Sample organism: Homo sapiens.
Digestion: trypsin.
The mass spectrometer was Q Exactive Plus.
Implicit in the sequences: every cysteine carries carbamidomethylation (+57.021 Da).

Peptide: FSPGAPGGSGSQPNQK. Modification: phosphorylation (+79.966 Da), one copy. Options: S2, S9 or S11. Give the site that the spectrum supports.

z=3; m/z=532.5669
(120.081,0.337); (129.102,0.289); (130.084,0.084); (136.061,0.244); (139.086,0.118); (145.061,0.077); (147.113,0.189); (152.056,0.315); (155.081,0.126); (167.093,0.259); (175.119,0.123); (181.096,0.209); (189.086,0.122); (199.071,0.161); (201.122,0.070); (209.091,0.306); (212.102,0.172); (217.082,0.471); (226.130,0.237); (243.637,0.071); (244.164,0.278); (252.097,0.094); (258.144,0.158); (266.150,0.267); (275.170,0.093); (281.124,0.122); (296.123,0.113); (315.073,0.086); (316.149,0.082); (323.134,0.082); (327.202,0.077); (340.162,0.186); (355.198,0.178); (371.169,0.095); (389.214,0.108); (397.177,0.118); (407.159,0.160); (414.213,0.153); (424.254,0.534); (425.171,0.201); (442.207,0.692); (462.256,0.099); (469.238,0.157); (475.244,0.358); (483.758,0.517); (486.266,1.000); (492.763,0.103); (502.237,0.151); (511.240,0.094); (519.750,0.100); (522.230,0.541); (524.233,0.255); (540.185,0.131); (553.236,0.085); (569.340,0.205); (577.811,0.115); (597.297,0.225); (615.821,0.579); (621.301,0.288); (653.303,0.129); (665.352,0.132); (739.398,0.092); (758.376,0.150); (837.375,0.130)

b2 at 315.073 and b5 at 540.185: consistent with S2, not with S9. Putting the modification on S2 matches b2 at 315.073, b5 at 540.185 and y7 at 758.376; putting it on S11 does not. So it is S2: FS[Phospho]PGAPGGSGSQPNQK.

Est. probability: 98%
Peak assignments:
120.081	imm. F
129.102	y1-H2O
130.084	y1-NH3
147.113	y1
212.102	int PGG
243.637	y4^2+
258.144	y2-NH3
275.170	y2
315.073	b2
340.162	int QPN
371.169	b4-H3PO4
389.214	y3
442.207	b5-H3PO4
469.238	y4-NH3
486.266	y4
519.750	y11-H2O^2+
540.185	b5
597.297	y5-NH3
653.303	b8-H3PO4
758.376	y7